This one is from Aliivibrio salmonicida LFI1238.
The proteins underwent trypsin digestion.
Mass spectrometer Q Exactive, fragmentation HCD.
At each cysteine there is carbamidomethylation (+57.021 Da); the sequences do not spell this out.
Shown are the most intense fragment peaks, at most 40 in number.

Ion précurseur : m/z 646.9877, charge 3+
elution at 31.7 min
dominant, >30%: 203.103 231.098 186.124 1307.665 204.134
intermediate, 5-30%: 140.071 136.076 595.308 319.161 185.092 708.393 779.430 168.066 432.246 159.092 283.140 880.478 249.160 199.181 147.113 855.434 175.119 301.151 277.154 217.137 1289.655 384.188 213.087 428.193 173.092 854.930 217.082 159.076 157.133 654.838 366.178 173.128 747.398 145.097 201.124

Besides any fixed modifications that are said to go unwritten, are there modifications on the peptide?
Nope.

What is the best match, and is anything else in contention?
TETDGKPSGWTALYLDGK
Conf.: very strong

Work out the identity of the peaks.
a2	203.103
b2	231.098
y2-H2O	186.124
y12	1307.665
y2	204.134
imm. Y	136.076
y5	595.308
y3	319.161
internal PS	185.092
y6	708.393
y7	779.430
y4	432.246
imm. W	159.092
y8	880.478
internal LY-CO	249.160
y1	147.113
y16 2+ isotope	855.434
y3-H2O	301.151
internal LY	277.154
y12-H2O	1289.655
b2-H2O	213.087
b9-H2O 2+	428.193
internal TA	173.092
y16 2+	854.930
internal TD	217.082
internal TA-CO	145.097

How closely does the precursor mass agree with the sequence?
Expected m/z 646.9863; deviation +2.2 ppm.

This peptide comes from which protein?
DNA topoisomerase 1 (topA, B6EJI6), residues 846 to 863.

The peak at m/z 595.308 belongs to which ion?
It is y5 at m/z 595.308: the last 5 residues (YLDGK), charge 1+.

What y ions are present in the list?
y1, y2, y3, y4, y5, y6, y7, y8, y12 and y16.